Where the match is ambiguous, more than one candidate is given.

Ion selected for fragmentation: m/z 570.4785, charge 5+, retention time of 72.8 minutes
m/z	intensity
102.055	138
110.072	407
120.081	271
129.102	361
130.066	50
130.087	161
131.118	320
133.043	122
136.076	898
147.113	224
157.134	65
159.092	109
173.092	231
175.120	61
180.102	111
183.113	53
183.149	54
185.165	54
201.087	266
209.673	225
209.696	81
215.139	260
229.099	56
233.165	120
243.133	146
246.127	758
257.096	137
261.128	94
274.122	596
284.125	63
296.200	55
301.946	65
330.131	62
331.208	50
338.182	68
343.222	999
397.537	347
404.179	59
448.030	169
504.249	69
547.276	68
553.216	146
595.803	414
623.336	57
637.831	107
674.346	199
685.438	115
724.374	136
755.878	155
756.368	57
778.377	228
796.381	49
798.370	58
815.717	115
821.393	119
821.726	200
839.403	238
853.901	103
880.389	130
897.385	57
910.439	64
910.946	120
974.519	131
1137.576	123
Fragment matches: 147.113 [y1 +K] | 685.438 [y6] | 343.222 [y6++] | 974.519 [y9 +SSD] | 1137.576 [y10 +Y] | 637.831 [y11++ +H] | 796.381 [y14++ +EST] | 853.901 [y15++ +D] | 910.439 [y16++ +L] | 778.377 [y21+++] | 821.393 [y22+++ +E] | 274.122 [b2 +IC(cam)] | 129.102 [y1-H2O] | 130.087 [y1-NH3] | 246.127 [a2] | 173.092 [internal TA] | 215.139 [internal LE-CO] | 243.133 [internal LE] | 102.055 [Imm-E] | 110.072 [Imm-H] | 133.043 [Imm-C(cam)] | 136.076 [Imm-Y] | 821.726 [y22+++ M+1] | 910.946 [y16++ M+1]
Peptide: IC(cam)LEGGYHVLDESTHYSSDLRPTAK
Estimated probability: 90%
Mods: carbamidomethylation on C2; Theoretical neutral mass: 2847.3498 Da; Error: +2.2 ppm; Explained intensity: 57%; Bond coverage: 11 of 24; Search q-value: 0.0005; Stretches of unproven order: I1-C2, G5-V9, E12-T14, S17-D19, L20-A24

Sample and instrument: Taxonomy: Arabidopsis thaliana. Conditions of this sample: strain: Columbia-0; genotype: wild type. Digested with trypsin. Which instrument and fragmentation? Q Exactive HF and HCD.